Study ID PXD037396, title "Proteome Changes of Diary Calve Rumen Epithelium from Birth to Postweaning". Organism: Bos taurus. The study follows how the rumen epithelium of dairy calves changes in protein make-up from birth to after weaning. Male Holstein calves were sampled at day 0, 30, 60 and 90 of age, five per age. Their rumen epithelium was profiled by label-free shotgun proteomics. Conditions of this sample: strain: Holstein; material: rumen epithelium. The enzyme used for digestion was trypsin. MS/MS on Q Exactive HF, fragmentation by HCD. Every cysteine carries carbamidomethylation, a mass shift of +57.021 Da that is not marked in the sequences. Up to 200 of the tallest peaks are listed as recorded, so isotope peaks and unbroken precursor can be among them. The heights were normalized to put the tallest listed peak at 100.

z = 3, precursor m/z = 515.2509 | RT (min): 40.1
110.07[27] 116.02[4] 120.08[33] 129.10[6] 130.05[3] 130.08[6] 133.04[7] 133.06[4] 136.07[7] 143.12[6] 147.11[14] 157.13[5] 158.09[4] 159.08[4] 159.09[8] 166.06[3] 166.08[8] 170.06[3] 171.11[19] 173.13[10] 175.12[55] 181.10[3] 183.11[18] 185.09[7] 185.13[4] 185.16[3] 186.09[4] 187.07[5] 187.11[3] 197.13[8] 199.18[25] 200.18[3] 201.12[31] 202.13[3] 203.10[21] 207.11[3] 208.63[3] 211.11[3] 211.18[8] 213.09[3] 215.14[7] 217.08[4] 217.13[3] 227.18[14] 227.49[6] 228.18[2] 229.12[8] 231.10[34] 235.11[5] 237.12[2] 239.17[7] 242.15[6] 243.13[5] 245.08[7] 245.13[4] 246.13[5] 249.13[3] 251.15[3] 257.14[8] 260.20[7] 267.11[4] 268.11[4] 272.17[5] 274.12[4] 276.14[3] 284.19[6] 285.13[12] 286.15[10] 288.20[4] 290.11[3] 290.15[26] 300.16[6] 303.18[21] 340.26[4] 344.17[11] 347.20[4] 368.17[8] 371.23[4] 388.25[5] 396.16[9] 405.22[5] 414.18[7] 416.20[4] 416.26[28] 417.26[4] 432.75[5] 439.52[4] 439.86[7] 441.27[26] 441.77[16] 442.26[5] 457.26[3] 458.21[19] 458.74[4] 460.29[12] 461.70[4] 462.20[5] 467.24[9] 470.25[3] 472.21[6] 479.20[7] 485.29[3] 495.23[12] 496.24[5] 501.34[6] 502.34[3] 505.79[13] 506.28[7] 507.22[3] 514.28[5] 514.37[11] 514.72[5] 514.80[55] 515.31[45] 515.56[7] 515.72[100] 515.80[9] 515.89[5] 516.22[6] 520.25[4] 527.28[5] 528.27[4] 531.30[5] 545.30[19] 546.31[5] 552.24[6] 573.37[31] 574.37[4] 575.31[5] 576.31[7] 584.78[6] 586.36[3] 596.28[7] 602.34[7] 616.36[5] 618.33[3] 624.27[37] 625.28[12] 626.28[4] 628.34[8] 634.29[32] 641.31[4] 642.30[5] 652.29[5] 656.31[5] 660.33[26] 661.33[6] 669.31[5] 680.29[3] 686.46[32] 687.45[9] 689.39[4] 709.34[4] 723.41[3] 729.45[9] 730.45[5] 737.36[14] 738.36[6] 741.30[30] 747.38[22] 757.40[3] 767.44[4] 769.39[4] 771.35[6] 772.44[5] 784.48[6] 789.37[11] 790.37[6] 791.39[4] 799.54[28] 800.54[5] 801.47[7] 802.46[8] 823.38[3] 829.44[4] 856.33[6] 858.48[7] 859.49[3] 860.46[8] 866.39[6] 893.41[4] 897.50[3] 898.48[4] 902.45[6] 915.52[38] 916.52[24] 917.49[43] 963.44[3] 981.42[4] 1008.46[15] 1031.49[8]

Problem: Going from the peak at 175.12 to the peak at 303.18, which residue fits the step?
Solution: Observed 128.06, residue mass 128.06, matched to glutamine (Q).

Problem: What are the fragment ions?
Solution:
y1 +R 175.12
y2 +Q 303.18
y3 +L 416.26
y3^2+ 208.63
y4 +E 545.30
y5 +D 660.33
y6 +E 789.37
y7 +L 902.45
y8 +E 1031.49
y9^2+ +H 584.78
b2 +EV 229.12
y1-NH3 158.09
y2-NH3 286.15
y4-H2O 527.28
y4-NH3 528.27
y6-H2O 771.35
b2-H2O 211.11
b4-H2O 495.23
b5-H2O 624.27
b6-H2O 737.36
b7-H2O 866.39
b8-H2O 981.42
a2 201.12
internal-FHE-H2O 396.16
internal-FHE 414.18
H immonium 110.07
F immonium 120.08
a2 13C 202.13
b4-H2O 13C 496.24
b5-H2O 13C 625.28
b5-H2O 13C2 626.28
y5 13C 661.33
b6-H2O 13C 738.36
y6 13C 790.37

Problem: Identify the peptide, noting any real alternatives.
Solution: EVFHELEDELQR (99%)
Probably mixed in: TEIIILATR/2 at m/z 515.32, with b2 231.10, y3 347.20, y5 573.37, y6 686.46, y7 799.54